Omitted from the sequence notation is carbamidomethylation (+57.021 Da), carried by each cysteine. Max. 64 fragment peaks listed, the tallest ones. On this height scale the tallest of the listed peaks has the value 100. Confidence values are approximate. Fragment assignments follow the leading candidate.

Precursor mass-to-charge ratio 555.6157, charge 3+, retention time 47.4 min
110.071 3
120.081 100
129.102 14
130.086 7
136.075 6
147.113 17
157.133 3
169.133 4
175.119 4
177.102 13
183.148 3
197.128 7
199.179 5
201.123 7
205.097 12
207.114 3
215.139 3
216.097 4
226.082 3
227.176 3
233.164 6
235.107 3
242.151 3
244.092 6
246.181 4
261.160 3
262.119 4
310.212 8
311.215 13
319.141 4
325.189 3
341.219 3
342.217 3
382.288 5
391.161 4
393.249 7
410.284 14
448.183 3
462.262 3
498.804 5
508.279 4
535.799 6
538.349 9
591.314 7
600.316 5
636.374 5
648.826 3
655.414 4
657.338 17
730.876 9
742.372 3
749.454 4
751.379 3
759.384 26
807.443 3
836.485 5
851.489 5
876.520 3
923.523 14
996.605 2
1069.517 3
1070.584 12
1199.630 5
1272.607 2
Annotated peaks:
- 147.11: y1
- 246.18: y2
- 393.25: y3
- 197.13: y3 2+
- 508.28: y4
- 636.37: y5
- 749.45: y6
- 836.49: y7
- 923.52: y8
- 462.26: y8 2+
- 1070.58: y9
- 535.80: y9 2+
- 1199.63: y10
- 600.32: y10 2+
- 657.34: y11 2+
- 730.88: y12 2+
- 759.38: y13 2+
- 205.10: b2
- 1272.61: b11
- 129.10: y1-H2O
- 130.09: y1-NH3
- 591.31: y10-H2O 2+
- 648.83: y11-NH3 2+
- 177.10: a2
- 201.12: internal-SL
- 207.11: internal-FS-CO
- 216.10: internal-NE-CO
- 226.08: internal-NE-H2O
- 235.11: internal-FS
- 244.09: internal-NE
- 262.12: internal-FN
- 319.14: internal-GFN
- 391.16: internal-FNE
- 448.18: internal-GFNE
- 120.08: F immonium
Top candidate: FGFNEFSSLKDFVK (prob. 0.99)
Modifications: none; Elemental formula: C80H113N17O22; Monoisotopic mass: 1663.8246 Da; Explained intensity: 72%; Bond coverage: 13 of 13; Observed mass: 1663.825 Da; Residues the ladder does not order: none

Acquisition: The sample: run type: standard. The technique used to fragment the peptides was HCD. Origin: chemical peptide synthesis.